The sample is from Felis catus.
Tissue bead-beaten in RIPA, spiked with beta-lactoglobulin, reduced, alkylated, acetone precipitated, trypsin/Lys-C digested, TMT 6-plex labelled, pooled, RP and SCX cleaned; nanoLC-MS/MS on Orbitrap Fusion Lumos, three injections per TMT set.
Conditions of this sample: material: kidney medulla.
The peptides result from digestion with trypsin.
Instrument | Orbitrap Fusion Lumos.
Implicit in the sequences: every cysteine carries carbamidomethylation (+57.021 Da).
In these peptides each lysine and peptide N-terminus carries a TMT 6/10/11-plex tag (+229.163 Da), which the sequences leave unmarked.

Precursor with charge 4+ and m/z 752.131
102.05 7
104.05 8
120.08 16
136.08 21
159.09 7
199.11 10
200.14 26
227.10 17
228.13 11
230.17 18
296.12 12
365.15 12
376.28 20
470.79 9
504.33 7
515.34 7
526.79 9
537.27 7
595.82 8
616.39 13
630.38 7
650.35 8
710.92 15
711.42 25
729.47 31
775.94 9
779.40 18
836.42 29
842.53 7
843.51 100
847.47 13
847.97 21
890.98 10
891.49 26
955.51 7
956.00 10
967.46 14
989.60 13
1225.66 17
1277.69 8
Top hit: FCLEGMEESGSEGLEELIFSRK, probability 90%
PTMs: only the fixed ones; Molecular formula: C125[13C]8H211N29[15N]2O43S2; Bond coverage: 10 of 21; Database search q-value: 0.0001; Precursor neutral mass: 3004.495 Da
Peak assignments: y1 +K = 376.28, y10++ = 710.92, y13++ +GSE = 847.47, y14++ +S = 890.98, y15++ +E = 955.51, b2 +FC = 537.27, b3 +L = 650.35, b4 +E = 779.40, b5 +G = 836.42, b6 +M = 967.46, immonium E = 102.05, immonium M = 104.05, immonium F = 120.08, intact tag = 230.17, y10++ M+1 = 711.42, y13++ M+1 = 847.97